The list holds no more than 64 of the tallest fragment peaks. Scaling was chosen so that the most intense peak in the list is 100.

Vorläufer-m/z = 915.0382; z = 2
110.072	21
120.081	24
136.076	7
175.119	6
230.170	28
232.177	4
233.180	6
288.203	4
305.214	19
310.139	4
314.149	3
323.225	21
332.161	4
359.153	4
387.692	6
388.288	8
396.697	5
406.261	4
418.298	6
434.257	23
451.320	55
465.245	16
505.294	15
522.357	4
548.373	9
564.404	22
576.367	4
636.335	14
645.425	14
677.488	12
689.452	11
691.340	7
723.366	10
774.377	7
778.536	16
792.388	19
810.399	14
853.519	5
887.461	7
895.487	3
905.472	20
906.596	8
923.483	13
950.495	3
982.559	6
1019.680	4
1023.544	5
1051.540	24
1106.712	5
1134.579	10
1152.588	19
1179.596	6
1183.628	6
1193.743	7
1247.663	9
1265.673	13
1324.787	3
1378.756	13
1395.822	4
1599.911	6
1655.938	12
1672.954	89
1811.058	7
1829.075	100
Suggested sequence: [+304.2071]-EAMSSLQTLLK[+304.2071], 0.99
PTMs: a TMTpro tag on the N-terminus and a TMTpro tag on K11 | Calculated mass: 1828.0625 Da | Precursor mass error: -0.4 ppm | Intensity explained: 56% | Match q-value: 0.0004 | Protein match: Leucine-rich PPR motif-containing protein, mitochondrial (LRPPRC, A0A9F2NB06) | Protein's organism: Python bivittatus | Observed mass: 1828.062 Da | Order taken from the database: none
Assigned peaks: precursor = 1829.075, y1 = 451.320, b7 = 1051.540, b1 = 434.257, y2 = 564.404, b6-H2O = 905.472, cleaved tag = 305.214, b8 = 1152.588, b5-H2O = 792.388, y4 = 778.536, b2 = 505.294, b3 = 636.335, b5 = 810.399, b9 = 1265.673, b6 = 923.483, b10 = 1378.756, y3 = 677.488, b8-H2O = 1134.579, b4 = 723.366, b9-H2O = 1247.663, y5 = 906.596, y8 = 1193.743, a7 = 1023.544, y7 = 1106.712, y6 = 1019.680, a1 = 406.261, y10 = 1395.822, a6 = 895.487, y9 = 1324.787

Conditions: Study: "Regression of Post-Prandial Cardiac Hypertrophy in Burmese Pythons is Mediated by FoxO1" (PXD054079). Origin (species): Python bivittatus. The sample: material: heart ventricle tissue; mixed: pooled feeding timepoints (TMT multiplex). Digestion protease: trypsin. Data acquired on Q Exactive HF-X. These are deconvoluted peaks, so an ion of higher charge, the precursor included, can appear at its 1+ m/z.